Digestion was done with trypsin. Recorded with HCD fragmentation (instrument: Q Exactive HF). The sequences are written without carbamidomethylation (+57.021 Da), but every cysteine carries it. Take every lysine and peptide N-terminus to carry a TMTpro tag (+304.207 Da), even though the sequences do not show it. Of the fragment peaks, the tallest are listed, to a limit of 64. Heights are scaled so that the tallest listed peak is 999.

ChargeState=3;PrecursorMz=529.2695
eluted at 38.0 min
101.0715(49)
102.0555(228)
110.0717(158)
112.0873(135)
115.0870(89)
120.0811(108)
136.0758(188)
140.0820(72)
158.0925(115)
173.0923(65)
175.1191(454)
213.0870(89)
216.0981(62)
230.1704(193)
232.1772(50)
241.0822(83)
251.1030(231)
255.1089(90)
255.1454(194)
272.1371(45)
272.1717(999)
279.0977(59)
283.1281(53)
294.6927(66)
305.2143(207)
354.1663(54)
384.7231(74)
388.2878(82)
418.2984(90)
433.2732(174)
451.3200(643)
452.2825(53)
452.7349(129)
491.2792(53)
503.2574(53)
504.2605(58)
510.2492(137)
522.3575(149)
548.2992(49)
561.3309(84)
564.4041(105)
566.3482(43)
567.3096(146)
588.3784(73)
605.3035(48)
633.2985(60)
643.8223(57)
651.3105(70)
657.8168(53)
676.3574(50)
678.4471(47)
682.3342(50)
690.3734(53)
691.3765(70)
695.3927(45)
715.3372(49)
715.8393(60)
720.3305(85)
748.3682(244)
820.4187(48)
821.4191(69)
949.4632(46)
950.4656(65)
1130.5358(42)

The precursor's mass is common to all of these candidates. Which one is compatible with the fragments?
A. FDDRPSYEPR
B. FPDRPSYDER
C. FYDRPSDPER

FDDRPSYEPR, labeled A. Matched b and y ions stand at 10 for A, 2 for B and 2 for C.

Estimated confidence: 0.99
Explained peaks: 175.1191 = y1+; 272.1717 = y2+; 651.3105 = y5+; 748.3682 = y6+; 452.7349 = y7++; 510.2492 = y8++; 452.2825 = b1+; 567.3096 = b2+; 682.3342 = b3+; 657.8168 = b8++; 158.0925 = y1-NH3+; 255.1454 = y2-NH3+; 633.2985 = y5-H2O+; 821.4191 = b4-NH3+; 251.1030 = int(SY); 272.1371 = int(DR); 102.0555 = imm. E; 112.0873 = imm. R-NH3; 120.0811 = imm. F; 136.0758 = imm. Y; 305.2143 = intact tag